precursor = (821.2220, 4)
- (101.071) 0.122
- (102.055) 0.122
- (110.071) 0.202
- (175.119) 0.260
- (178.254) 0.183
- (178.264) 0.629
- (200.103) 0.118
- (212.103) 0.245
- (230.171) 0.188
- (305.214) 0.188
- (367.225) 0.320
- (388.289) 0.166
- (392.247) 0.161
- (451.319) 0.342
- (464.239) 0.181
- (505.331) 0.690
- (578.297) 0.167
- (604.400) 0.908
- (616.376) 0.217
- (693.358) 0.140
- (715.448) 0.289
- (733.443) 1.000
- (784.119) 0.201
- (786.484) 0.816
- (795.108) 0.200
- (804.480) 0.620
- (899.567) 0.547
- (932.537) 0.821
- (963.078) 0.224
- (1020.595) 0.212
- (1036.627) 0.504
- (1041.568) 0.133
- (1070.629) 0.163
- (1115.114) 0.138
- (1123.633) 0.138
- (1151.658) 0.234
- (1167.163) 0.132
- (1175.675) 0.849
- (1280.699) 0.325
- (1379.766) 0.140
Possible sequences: {"[+304.2071]-SLVEAQPNVDK[+304.2071]LVEDHLAVQSLIR": "99%"}
Mods: a TMTpro tag on the N-terminus and a TMTpro tag on K11; Molecular formula: C133[13C]14H247N35[15N]4O44; Precursor error: -1.6 ppm; Share of listed intensity explained: 80%; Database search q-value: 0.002; Source protein: 2-oxoglutarate dehydrogenase complex component E1 (Ogdh, Q60597); Cleavage: one end was not made by the enzyme; Order taken from the database: P7-V9, K11-L12, Q20-I23
Fragment matches: y1 (175.119); y5 (616.376); y6 (715.448); y7 (786.484); y8 (899.567); y9 (1036.627); y10 (1151.658); y11 (1280.699); y12 (1379.766); y14^2+ (963.078); y15^2+ (1020.595); y18^2+ (1175.675); y18^3+ (784.119); b1 (392.247); b2 (505.331); b3 (604.400); b4 (733.443); b5 (804.480); b6 (932.537); b15^2+ (1123.633); b16^3+ (795.108); y18-17^2+ (1167.163); b15-17^2+ (1115.114); internal AQ (200.103); internal PN (212.103); imm Q (101.071); imm E (102.055); imm H (110.071); whole tag (305.214)

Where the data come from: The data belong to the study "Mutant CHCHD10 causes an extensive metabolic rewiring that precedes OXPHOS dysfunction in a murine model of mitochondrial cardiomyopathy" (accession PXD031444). The analysed material came from Mus musculus. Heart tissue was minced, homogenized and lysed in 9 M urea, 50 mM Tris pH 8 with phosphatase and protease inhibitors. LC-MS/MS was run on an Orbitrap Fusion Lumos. The sample: material: heart. enzyme=trypsin. Fragmentation by HCD; spectra measured on Orbitrap Fusion Lumos.